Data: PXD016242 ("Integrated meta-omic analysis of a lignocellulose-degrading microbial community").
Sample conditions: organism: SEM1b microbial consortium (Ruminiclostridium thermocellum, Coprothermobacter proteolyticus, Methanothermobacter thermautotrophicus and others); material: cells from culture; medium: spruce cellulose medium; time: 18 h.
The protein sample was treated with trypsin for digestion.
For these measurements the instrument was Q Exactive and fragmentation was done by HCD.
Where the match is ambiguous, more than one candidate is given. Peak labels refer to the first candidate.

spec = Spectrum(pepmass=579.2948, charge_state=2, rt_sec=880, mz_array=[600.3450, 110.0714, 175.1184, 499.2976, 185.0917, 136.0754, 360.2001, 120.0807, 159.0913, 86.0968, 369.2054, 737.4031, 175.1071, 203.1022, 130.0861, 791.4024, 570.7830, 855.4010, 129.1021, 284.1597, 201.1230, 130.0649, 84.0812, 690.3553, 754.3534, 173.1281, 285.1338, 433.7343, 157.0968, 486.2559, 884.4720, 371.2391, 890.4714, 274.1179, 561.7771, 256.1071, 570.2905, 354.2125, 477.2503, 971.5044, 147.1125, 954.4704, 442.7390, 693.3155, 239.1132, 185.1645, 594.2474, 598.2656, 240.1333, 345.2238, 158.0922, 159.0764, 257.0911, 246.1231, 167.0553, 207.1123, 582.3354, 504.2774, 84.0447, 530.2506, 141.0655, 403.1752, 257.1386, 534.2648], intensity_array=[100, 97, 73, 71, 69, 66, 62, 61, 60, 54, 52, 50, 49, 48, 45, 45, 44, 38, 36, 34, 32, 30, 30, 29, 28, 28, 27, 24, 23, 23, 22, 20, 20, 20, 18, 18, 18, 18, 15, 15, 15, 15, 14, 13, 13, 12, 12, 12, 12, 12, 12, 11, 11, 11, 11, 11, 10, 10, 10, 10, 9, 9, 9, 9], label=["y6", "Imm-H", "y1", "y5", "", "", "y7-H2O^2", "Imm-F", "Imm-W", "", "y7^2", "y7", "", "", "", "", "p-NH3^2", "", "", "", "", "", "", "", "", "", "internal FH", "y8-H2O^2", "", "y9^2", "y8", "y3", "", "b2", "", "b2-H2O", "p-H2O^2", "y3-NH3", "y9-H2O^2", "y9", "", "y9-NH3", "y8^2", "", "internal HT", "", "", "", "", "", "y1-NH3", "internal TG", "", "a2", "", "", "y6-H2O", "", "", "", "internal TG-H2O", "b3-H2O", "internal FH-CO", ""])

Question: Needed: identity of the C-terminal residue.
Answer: Arginine (R).

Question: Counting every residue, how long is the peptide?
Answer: Length: 10 residues.

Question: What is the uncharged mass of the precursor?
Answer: Neutral mass = 2 × (m/z − 1.00728) = 1156.575 Da.

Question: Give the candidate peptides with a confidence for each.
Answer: WSFHTGAPVR
Est. probability: 99%

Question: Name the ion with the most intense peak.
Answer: For m/z 600.3450, the assignment is y6: the last 6 residues (TGAPVR), charge 1+.

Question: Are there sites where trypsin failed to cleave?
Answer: No missed cleavages.

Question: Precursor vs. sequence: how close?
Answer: From the calculated m/z, 579.2962, an error of -2.4 ppm follows.